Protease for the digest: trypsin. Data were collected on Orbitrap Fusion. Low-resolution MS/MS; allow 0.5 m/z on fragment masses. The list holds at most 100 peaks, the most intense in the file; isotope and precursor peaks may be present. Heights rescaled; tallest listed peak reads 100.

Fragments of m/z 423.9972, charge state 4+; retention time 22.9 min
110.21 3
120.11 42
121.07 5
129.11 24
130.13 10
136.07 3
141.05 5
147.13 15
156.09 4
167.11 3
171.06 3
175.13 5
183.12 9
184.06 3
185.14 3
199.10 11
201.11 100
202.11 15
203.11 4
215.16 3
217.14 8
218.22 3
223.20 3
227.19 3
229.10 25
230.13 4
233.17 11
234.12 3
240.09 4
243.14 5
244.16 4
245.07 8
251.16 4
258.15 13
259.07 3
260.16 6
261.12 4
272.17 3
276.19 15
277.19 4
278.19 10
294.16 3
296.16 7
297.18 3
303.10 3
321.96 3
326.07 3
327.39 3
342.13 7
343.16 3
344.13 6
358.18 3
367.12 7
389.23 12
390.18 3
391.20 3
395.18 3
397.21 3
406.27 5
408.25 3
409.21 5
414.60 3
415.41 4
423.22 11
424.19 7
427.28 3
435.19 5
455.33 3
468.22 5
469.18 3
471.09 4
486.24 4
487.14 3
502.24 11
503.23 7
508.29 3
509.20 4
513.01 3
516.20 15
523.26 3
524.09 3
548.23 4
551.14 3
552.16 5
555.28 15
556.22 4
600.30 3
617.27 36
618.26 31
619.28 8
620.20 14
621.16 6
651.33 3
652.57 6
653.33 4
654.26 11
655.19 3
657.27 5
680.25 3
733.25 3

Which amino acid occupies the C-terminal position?
Lysine, written K.

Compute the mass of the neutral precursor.
It comes to 1691.960 Da, via (m/z − 1.00728) × 4.

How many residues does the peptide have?
15 residues long.

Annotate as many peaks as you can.
147.13: y1
260.16: y2
199.10: y3++
555.28: y5
278.19: y5++
654.26: y6
389.23: b3
486.24: b4
129.11: y1-H2O
233.17: a2
120.11: imm F
390.18: b3 isotope
556.22: y5 isotope
655.19: y6 isotope

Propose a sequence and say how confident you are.
FLKPPLDEVVSAHLK, high, 99%

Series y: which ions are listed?
y1, y2, y3, y5 and y6.

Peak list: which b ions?
b3 and b4.

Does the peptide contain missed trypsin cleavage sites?
Zero missed sites.

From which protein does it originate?
PCI domain-containing protein 2 homolog (PCID2, Q9VTL1, Drosophila melanogaster), residues 52 to 66.